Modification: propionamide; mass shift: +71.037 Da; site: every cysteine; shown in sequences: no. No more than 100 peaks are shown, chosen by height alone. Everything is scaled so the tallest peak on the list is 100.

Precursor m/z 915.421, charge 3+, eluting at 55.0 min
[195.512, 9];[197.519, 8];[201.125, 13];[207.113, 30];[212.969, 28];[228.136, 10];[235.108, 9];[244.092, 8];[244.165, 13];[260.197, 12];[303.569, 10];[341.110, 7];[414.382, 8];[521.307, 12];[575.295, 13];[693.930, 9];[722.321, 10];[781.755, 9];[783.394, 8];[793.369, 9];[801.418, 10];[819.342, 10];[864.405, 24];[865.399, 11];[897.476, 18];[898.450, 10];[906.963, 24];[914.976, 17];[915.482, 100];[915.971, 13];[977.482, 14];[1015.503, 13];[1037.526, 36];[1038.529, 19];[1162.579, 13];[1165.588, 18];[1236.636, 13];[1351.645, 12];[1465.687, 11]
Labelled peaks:
| m/z | ion |
|---|---|
| 575.30 | y5 |
| 722.32 | y6 |
| 793.37 | y7 |
| 864.41 | y8 |
| 977.48 | y9 |
| 783.39 | y14++ |
| 244.09 | b2 |
| 819.34 | b13-NH3++ |
Assignment: NEM(ox)NCKEDQFQLSLLAAM(ox)GNTQR (fairly high)
Matched intensity: 16%; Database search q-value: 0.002; From protein: Coatomer subunit beta (COPB1, A0JN39); Position in protein: 680-702; Protein's organism: Bos taurus; Stretches of unproven order: N1-E2, M3-Q9, F10-L14, G19-R23

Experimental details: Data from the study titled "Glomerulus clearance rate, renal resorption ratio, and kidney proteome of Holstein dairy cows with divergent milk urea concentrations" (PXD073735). Organism(s): Bos taurus. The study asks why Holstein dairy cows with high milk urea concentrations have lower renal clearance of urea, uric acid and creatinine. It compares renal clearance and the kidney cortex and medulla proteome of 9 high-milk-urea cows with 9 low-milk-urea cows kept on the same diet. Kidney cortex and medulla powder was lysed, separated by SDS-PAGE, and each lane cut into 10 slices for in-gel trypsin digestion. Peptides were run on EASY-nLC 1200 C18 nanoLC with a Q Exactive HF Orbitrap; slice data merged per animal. The sample: strain: German Holstein; material: kidney cortex and medulla; medium: total mixed ration, 15% crude protein. Proteins were digested with trypsin. Which instrument? Q Exactive HF.